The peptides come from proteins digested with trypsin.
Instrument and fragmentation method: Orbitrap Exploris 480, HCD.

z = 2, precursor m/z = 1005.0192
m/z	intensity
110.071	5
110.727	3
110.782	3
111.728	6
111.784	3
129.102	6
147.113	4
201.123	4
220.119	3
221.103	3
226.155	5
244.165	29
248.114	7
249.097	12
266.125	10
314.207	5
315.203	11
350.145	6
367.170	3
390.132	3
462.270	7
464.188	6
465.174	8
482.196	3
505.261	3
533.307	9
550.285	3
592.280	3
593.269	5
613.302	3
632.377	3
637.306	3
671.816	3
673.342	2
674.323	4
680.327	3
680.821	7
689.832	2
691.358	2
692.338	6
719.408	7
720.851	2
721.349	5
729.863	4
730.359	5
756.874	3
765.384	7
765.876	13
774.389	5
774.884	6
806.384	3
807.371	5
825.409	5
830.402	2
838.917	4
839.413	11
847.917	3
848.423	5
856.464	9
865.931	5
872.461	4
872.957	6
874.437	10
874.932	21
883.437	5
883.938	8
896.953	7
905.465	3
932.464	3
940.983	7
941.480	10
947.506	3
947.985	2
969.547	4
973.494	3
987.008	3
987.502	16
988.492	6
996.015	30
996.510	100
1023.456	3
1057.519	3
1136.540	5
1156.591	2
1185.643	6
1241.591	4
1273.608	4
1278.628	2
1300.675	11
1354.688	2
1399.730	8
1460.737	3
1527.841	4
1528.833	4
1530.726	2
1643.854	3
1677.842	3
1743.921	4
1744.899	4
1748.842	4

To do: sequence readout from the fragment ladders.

From precursor m/z 1005.0192 and charge 2+, the neutral mass comes to 2008.024 Da.

y-ion ladder, read starting at the C-terminus, from H2O plus a proton (19.018):
y1 147.113: +128.095 = K
y2 244.165: +97.052 = P
y3 315.203: +71.038 = A
y4 462.270: +147.067 = F
y5 533.307: +71.037 = A
y6 632.377: +99.070 = V
y7 719.408: +87.031 = S
y8 856.464: +137.056 = H
y9 969.547: +113.083 = L/I
y11 1185.643: +216.096 = a gap that may be C + L/I (this step gives no order)
y12 1300.675: +115.032 = D
y13 1399.730: +99.055 = V
y14 1527.841: +128.111 = K
y16 1743.921: +216.080 = a gap that may be C + L/I, or D + T, or E + S (this step gives no order)
From the last y ion up to MH+: 265.11 = a gap that may be H + Q (this step gives no order)

The b ladder begins at 1.007 (a proton) and is read from the N-terminus:
b2 266.125: +265.118 = a gap that may be H + Q (this step gives no order)
b3 367.170: +101.045 = T
b4 482.196: +115.026 = D

So far the sequence reads [265.118 Da]TDKVD[216.096 Da]LHSVAFAPK, with masses in place of the unread parts. Any L could be I.

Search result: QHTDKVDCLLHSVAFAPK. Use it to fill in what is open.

QH weighs 265.117, for the gap of 265.118.
CL weighs 216.093, for the gap of 216.096.
Calculated mass 2008.020 Da; observed 2008.024 Da.

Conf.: firm
Ion assignments:
ion	m/z
H immonium	110.07
y1-H2O	129.10
y1	147.11
y2-H2O	226.16
y2	244.17
b2-H2O	248.11
b2-NH3	249.10
b2	266.13
y3	315.20
b3-NH3	350.15
b3	367.17
y4	462.27
b4-H2O	464.19
b4-NH3	465.17
b4	482.20
y5	533.31
b5-H2O	592.28
b5-NH3	593.27
y6	632.38
b11-NH3(2+)	637.31
b12-H2O(2+)	680.33
b12-NH3(2+)	680.82
b6-H2O	691.36
b6-NH3	692.34
y7	719.41
b13-H2O(2+)	729.86
b13-NH3(2+)	730.36
b14-H2O(2+)	765.38
b14-NH3(2+)	765.88
b14(2+)	774.39
b14(2+) 13C	774.88
b7-H2O	806.38
b7-NH3	807.37
b15-H2O(2+)	838.92
b15-NH3(2+)	839.41
b15(2+)	847.92
b15(2+) 13C	848.42
y8	856.46
y16(2+)	872.46
y16(2+) 13C	872.96
b16-H2O(2+)	874.44
b16-NH3(2+)	874.93
b16(2+)	883.44
b16(2+) 13C	883.94
y17-NH3(2+)	932.46
y17(2+)	940.98
y17(2+) 13C	941.48
y9	969.55
precursor-H2O(2+)	996.02
precursor-NH3(2+)	996.51
b9-NH3	1023.46
b10-NH3	1136.54
y11	1185.64
b11-NH3	1273.61
y12	1300.68
y13	1399.73
y14	1527.84
y14 13C	1528.83
b14-NH3	1530.73
y16	1743.92
b16-NH3	1748.84